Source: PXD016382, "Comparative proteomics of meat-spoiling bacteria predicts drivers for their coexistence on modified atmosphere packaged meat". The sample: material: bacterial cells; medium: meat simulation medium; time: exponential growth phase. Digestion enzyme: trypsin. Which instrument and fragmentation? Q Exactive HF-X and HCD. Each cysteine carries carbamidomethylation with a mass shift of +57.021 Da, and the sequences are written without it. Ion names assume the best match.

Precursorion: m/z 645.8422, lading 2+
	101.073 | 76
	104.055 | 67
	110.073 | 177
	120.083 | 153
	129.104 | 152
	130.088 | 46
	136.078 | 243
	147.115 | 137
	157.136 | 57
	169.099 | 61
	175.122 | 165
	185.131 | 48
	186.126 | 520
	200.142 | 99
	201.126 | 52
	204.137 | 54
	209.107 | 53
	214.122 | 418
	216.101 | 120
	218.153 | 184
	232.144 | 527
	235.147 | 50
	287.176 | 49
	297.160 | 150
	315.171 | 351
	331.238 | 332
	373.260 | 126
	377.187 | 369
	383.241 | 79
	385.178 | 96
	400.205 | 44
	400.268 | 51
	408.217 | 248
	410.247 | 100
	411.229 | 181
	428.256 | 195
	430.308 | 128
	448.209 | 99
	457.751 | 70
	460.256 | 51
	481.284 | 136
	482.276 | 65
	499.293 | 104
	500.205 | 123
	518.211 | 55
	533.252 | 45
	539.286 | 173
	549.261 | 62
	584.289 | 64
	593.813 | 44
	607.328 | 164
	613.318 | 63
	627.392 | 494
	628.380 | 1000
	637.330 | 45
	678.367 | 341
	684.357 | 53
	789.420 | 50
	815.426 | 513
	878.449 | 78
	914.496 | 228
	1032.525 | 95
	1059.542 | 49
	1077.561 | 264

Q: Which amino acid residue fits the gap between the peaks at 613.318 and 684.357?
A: The distance between the peaks is 71.039, which fits the residue mass of alanine (A), 71.037.

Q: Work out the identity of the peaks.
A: y1 +R (175.122) | y2 +G (232.144) | y4 +LD (460.256) | y5 +F (607.328) | y6 +A (678.367) | y7 +H (815.426) | y7(2+) (408.217) | y8 +V (914.496) | y8(2+) (457.751) | y9 +Y (1077.561) | y9(2+) (539.286) | b2 +NV (214.122) | b3 +Y (377.187) | b5 +VH (613.318) | b6 +A (684.357) | b9 +FLD (1059.542) | a2 (186.126) | parent-NH3(2+) (637.330) | internal HA (209.107) | internal YVH (400.205) | immonium H (110.073) | immonium F (120.083) | immonium Y (136.078)

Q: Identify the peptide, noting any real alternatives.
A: NVYVHAFLDGR, firm, 99%